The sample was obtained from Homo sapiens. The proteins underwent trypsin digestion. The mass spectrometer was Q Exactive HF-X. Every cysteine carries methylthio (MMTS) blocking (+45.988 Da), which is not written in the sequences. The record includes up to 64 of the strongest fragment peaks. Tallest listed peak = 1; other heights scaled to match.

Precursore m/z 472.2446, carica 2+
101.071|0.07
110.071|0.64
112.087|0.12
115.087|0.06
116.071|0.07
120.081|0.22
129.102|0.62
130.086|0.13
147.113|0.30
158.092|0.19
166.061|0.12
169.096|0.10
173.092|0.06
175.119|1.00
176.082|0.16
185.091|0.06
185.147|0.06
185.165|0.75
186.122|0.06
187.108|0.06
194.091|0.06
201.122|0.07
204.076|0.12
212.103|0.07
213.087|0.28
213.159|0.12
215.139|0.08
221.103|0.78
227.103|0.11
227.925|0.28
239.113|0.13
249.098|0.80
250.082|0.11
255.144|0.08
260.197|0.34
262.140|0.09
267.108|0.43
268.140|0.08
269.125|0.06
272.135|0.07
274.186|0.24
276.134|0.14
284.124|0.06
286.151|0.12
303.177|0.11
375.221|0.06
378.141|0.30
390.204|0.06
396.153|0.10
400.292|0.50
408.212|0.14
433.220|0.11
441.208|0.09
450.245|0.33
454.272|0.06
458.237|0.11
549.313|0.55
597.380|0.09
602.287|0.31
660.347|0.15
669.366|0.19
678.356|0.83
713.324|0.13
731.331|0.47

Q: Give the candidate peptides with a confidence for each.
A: VIEGSPADR [confident, 98%]

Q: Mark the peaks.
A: 175.119 -> y1 +R, 458.237 -> y4 +PAD, 602.287 -> y6 +GS, 731.331 -> y7 +E, 213.159 -> b2 +VI, 158.092 -> y1-17, 272.135 -> y2-18, 441.208 -> y4-17, 713.324 -> y7-18, 185.165 -> a2, 284.124 -> internal PAD, 112.087 -> R-17 immonium

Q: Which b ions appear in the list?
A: b2.

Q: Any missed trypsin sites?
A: None present.

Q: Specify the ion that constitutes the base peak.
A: At m/z 175.119 the ion is y1, which denotes the last residue (R), charge 1+.